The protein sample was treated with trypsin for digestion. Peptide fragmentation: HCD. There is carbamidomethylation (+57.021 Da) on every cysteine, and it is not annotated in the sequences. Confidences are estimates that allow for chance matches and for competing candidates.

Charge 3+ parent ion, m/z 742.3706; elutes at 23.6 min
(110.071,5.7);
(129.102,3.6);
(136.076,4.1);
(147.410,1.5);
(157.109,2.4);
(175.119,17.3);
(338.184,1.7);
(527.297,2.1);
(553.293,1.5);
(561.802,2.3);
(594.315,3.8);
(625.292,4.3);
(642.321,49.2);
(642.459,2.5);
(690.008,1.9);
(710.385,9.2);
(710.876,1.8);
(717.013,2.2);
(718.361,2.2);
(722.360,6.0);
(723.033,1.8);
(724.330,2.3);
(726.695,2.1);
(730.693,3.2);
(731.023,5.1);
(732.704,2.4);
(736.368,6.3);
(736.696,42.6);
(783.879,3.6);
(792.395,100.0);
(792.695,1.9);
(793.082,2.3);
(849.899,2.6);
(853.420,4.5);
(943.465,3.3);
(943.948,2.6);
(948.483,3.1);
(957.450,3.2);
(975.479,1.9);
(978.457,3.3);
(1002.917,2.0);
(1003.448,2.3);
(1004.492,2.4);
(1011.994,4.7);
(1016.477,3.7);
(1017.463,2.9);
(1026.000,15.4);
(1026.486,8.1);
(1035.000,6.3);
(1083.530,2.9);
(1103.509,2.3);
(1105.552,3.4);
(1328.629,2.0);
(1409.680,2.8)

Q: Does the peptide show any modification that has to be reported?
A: No, there is none to report.

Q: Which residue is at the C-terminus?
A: R = arginine.

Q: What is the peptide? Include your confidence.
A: RLQEDPNYSPQRFPNAHR (0.99)

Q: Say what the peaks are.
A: 792.395 -> y13^2 | 642.321 -> b5 | 736.696 -> p-NH3^3 | 175.119 -> y1 | 1026.000 -> b17^2 | 1026.486 -> y17-NH3^2 | 1035.000 -> y17^2 | 736.368 -> p-H2O^3 | 722.360 -> b6-NH3 | 110.071 -> immonium H | 853.420 -> b7 | 625.292 -> b5-NH3 | 136.076 -> immonium Y | 594.315 -> y5 | 1016.477 -> b8 | 783.879 -> y13-NH3^2 | 1105.552 -> y9-NH3 | 978.457 -> y16^2 | 957.450 -> b16^2 | 1017.463 -> b17-NH3^2 | 849.899 -> y14^2 | 157.109 -> y1-H2O | 1103.509 -> b9 | 561.802 -> y9^2 | 527.297 -> b4 | 1328.629 -> b11 | 553.293 -> y9-NH3^2

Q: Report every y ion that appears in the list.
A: y1, y5, y9, y13, y14, y16 and y17.

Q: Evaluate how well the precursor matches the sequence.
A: m/z calculated: 742.3701. Resulting error: +0.6 ppm.

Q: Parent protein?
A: Large proline-rich protein BAG6 (Bag6, Q9Z1R2, Mus musculus), residues 1131 to 1148.

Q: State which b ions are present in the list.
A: b4, b5, b7, b8, b9, b11, b16 and b17.